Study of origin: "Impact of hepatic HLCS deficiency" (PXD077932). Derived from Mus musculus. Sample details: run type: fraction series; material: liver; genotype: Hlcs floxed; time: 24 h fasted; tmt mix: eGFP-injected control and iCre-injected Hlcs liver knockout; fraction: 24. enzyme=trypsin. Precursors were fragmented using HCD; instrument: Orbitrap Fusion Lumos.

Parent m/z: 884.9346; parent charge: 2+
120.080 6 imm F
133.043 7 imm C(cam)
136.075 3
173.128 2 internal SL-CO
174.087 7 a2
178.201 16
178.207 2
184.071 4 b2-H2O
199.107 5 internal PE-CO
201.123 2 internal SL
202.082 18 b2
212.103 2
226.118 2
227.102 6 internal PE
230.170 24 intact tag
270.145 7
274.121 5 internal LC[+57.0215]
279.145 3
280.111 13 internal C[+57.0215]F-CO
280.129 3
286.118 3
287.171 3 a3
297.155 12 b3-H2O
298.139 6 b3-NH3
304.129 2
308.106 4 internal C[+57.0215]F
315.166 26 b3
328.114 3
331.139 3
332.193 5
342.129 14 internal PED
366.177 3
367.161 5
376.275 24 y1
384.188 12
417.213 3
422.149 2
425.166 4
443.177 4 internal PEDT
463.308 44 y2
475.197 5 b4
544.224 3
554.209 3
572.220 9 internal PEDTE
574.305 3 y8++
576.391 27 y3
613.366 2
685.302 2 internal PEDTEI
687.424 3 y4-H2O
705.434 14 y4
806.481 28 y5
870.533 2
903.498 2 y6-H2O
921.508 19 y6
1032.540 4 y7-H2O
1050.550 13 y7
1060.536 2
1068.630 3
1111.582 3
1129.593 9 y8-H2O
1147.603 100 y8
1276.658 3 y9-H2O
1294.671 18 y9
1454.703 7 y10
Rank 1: NSLC[+57.0215]FPEDTEISK[+229.1629] (0.99)
Modified residues: carbamidomethylation on C4 and a TMT 6/10/11-plex tag on K13
Precursor error: -0.3 ppm
Explained intensity: 83%
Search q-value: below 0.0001
Species: Mus musculus
Residues the ladder does not order: N1-S2